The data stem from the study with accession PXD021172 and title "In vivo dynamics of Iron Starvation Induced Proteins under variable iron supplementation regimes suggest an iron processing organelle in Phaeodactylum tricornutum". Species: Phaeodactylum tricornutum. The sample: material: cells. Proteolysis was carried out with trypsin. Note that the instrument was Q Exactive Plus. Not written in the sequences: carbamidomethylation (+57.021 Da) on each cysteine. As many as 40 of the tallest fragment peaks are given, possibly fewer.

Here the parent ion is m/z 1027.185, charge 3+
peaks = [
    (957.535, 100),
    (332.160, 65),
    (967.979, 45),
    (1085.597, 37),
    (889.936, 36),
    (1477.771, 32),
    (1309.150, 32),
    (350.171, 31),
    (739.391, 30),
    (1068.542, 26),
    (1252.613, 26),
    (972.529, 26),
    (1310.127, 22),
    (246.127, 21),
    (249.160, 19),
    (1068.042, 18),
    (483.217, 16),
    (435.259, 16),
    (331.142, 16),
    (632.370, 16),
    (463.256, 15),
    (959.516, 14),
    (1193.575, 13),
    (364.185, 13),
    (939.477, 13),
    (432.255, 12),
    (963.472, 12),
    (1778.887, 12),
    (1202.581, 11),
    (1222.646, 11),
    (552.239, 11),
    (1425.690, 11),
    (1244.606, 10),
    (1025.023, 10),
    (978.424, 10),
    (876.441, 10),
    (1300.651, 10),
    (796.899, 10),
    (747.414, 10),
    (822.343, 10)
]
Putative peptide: VSYILTH(+15.99)DSIGVGEDGPTHQPVETVSGLR, favoured, 70% or another sequence or form, outside chance, 30%
Peak identities: 432.255: y4, 632.370: y6, 957.535: y9, 1085.597: y10, 1222.646: y11, 1477.771: y14, 739.391: y14²⁺, 796.899: y15²⁺, 1778.887: y17, 889.936: y17²⁺, 939.477: y18²⁺, 967.979: y19²⁺, 1068.042: y21²⁺, 1252.613: y24²⁺, 1309.150: y25²⁺, 350.171: b3, 463.256: b4, 1193.575: y23-NH3²⁺, 1300.651: y25-NH3²⁺, 332.160: b3-H2O, 435.259: a4, 364.185: internal-SYI, 483.217: internal-LTH(+15.99)D, 1068.542: y21²⁺ iso1